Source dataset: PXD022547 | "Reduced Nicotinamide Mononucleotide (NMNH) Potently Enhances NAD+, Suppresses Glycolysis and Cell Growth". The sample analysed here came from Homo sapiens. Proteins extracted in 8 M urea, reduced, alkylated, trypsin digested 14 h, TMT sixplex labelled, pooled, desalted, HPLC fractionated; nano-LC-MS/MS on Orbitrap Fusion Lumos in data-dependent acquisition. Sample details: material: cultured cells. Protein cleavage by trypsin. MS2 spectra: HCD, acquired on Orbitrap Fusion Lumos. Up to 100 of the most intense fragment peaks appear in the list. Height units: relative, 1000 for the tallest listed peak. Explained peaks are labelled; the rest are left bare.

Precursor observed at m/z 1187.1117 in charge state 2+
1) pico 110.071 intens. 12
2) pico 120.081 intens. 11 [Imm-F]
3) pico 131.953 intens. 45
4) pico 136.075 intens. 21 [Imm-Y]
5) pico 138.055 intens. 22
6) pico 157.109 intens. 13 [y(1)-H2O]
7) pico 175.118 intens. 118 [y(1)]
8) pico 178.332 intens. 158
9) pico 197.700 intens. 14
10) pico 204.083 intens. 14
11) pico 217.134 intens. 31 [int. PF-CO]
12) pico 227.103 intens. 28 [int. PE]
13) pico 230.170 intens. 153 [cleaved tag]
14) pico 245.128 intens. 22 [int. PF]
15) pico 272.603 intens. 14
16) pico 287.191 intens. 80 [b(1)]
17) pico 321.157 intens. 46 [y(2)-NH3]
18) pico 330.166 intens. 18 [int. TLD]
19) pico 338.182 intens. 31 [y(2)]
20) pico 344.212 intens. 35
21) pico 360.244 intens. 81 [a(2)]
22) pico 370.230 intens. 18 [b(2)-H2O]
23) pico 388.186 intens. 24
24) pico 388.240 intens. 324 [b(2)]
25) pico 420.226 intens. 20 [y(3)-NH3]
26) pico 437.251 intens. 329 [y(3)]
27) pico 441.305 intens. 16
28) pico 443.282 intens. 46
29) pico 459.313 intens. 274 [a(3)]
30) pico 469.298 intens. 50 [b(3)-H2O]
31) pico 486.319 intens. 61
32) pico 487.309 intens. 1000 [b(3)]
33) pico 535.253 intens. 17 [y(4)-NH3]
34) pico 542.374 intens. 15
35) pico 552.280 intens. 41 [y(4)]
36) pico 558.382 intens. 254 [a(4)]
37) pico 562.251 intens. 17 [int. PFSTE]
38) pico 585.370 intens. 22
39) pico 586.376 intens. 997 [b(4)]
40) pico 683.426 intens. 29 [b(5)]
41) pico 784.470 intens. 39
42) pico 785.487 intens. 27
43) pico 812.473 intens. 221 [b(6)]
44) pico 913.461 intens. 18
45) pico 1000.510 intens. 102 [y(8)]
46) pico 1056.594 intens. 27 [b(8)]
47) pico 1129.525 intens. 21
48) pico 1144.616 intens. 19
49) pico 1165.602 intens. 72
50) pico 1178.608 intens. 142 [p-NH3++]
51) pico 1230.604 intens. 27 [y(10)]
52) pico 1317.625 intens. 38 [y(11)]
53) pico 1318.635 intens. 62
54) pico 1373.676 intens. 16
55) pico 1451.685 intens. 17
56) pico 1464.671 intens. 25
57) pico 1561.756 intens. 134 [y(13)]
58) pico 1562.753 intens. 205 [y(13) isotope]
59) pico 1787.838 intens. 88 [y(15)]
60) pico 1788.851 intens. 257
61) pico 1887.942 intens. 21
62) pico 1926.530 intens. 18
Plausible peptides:
#1 (tmt)-GTVVPEPFSTESFTLDVYR, very high, 99%
Mods: a TMT 6/10/11-plex tag on the N-terminus | Molecular formula: C106[13C]4H166N23[15N]O34 | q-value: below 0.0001 | Protein: UDP-N-acetylglucosamine transferase subunit ALG13 (ALG13, Q9NP73) | Protein positions: 44-62 | Order not fixed by the main ion series: P7-F8, T10-E11, S12-L15